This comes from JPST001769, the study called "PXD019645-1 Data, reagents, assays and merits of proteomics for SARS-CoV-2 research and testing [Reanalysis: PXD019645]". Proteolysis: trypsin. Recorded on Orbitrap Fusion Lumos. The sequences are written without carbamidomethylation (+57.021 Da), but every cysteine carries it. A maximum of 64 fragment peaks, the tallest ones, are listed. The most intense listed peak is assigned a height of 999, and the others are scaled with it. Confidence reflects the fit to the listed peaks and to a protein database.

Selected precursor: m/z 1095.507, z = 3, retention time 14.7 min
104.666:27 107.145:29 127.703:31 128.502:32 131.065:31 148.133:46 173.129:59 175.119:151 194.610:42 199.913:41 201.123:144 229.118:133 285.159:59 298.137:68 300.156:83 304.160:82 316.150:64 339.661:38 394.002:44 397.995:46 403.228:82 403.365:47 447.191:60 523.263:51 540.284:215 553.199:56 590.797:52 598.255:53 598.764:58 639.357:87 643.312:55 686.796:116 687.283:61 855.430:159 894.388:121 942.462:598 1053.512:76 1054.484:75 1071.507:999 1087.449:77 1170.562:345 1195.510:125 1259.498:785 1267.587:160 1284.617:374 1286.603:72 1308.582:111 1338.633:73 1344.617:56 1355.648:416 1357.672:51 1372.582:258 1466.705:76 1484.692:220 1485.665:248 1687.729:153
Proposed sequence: DLAM(ox)M(ox)IHDQGDLIDSIEANVESSEVHVER
Probability correct: 99%
Formula: C135H218N38O53S2
Calculated monoisotopic mass: 3283.4973 Da
Share of listed intensity explained: 82%
Backbone bonds with an ion: 20 of 28
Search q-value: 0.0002
Stretches of unproven order: D1-L2, M5-Q9, G10-D11, D14-S15, S23-E24
Labelled peaks: 175.119 y1, 201.123 a2, 229.118 b2, 298.137 internal IDS-H2O, 300.156 b3, 304.160 y2, 316.150 internal IDS, 403.228 y3, 447.191 b4, 523.263 y4-NH3, 540.284 y4, 639.357 y5, 643.312 b6-CH4SO, 686.796 b12^2+, 855.430 y7, 942.462 y8, 1054.484 y9-NH3, 1071.507 y9, 1087.449 b9, 1170.562 y10, 1259.498 b11, 1267.587 y11-NH3, 1284.617 y11, 1308.582 b12-CH4SO, 1338.633 y12-NH3, 1355.648 y12, 1372.582 b12, 1484.692 y13, 1485.665 b13, 1687.729 b15